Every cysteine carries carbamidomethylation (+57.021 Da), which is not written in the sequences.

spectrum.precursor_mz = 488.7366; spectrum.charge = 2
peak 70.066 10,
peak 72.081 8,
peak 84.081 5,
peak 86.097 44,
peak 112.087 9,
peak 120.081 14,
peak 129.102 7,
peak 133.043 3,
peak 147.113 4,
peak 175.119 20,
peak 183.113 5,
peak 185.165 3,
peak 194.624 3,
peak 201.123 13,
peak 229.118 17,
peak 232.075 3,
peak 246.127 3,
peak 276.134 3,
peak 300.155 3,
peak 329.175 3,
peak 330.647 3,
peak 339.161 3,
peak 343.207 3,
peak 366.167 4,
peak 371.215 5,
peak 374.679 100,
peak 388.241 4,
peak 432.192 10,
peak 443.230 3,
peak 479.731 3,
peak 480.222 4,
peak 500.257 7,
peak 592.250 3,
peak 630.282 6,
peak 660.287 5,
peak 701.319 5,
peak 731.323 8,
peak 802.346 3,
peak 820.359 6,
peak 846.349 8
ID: LDACEGRR
Confidence in the match: high
Formula: C37H65N15O14S
Monoisotopic mass: 975.4556 Da
Precursor error: +3.1 ppm
Share of listed intensity explained: 75%
Cleavages seen: 5 of 7
Observed mass: 975.459 Da
Cleavage: one end was not made by the enzyme
Peaks accounted for:
374.679 y6²⁺
86.097 imm. L/I
175.119 y1
229.118 b2
201.123 a2
432.192 y7²⁺
112.087 imm. R-NH3
731.323 y6-NH3
846.349 y7-NH3
500.257 y4-NH3
660.287 y5-NH3
371.215 y3-NH3
388.241 y3
480.222 p-NH3²⁺
366.167 y6-NH3²⁺
339.161 y5²⁺
330.647 y5-NH3²⁺
802.346 b7
479.731 p-H2O²⁺
232.075 internal-AC
133.043 imm. C(cam)
300.155 b3

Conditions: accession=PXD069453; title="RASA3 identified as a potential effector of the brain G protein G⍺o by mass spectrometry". The biological source of the sample is Mus musculus. Sample details: material: whole brain lysate immunoprecipitate; treatment: anti-Gαo IP, GTPγS; dose: 100 µM nucleotide; extract: gel plug in-gel tryptic digest. Digestion was done with trypsin. Fragmentation was carried out by HCD, with Q Exactive Plus as the instrument.